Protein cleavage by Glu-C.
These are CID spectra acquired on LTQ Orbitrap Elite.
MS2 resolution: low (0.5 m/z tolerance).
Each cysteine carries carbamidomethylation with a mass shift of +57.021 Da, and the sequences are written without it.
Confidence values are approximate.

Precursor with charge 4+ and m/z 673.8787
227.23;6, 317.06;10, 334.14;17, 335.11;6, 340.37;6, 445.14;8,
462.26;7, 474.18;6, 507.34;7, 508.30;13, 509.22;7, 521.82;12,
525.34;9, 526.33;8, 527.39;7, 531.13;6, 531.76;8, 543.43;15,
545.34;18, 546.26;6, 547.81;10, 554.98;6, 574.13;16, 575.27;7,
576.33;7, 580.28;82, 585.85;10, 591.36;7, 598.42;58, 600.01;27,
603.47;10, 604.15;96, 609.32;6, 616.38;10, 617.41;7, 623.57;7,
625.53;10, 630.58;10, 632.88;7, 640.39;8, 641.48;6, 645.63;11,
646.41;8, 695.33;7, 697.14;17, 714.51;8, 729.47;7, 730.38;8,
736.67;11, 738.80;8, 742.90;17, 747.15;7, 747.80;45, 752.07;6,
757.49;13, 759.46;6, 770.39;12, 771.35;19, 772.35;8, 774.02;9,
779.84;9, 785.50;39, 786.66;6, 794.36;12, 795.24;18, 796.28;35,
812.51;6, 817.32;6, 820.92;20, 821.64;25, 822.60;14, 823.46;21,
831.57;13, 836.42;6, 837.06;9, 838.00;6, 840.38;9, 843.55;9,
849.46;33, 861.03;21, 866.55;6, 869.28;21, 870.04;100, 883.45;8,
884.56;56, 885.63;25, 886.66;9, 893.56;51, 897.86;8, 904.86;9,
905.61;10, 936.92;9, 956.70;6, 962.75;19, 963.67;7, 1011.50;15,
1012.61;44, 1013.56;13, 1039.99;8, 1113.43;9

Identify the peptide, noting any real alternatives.
[Acetyl]-ALLKTSLDAPFTKIATGKVRDLYE (99%)

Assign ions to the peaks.
695.33 is y(5), 794.36 is y(6), 632.88 is y(11)²⁺, 697.14 is y(12)²⁺, 747.80 is y(13)²⁺, 820.92 is y(14)²⁺, 547.81 is y(14)³⁺, 580.28 is y(15)³⁺, 904.86 is y(16)²⁺, 604.15 is y(16)³⁺, 962.75 is y(17)²⁺, 1113.43 is y(20)²⁺, 785.50 is y(21)³⁺, 227.23 is b(2), 340.37 is b(3), 884.56 is b(8), 771.35 is b(14)²⁺, 849.46 is b(23)³⁺, 866.55 is b(8)-H2O, 885.63 is b(8) 13C

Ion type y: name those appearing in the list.
y5, y6, y11, y12, y13, y14, y15, y16, y17, y20 and y21.

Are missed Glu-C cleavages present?
None present.

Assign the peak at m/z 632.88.
m/z 632.88 is labelled y(11)²⁺, which refers to the last 11 residues (IATGKVRDLYE), charge 2+.

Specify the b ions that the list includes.
b2, b3, b8, b14 and b23.